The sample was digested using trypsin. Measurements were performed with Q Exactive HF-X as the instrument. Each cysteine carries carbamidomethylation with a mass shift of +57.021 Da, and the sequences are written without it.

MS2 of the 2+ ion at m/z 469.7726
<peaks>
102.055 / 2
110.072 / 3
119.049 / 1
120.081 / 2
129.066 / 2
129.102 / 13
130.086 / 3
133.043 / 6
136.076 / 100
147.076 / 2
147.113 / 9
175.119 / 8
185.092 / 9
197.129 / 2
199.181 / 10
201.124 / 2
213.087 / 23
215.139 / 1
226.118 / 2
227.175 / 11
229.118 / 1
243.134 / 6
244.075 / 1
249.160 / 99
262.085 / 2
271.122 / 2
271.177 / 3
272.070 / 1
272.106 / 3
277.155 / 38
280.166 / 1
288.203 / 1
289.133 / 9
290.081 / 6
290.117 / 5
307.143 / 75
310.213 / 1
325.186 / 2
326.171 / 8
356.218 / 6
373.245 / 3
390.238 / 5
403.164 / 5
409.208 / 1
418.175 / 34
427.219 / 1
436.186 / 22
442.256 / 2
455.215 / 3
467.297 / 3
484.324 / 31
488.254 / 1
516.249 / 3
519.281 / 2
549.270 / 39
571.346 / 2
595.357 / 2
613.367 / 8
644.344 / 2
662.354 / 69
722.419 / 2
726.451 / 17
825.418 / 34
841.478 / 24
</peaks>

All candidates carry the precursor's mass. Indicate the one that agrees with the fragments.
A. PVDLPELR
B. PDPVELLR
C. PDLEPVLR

C, which is PDLEPVLR.

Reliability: probable
Assigned peaks: 484.324 (y4), 841.478 (y7), 213.087 (b2), 726.451 (y6), 185.092 (a2), 613.367 (y5), 175.119 (y1), 326.171 (b3), 467.297 (y4-NH3), 455.215 (b4), 271.177 (y2-NH3), 102.055 (imm E), 595.357 (y5-H2O), 427.219 (a4), 288.203 (y2)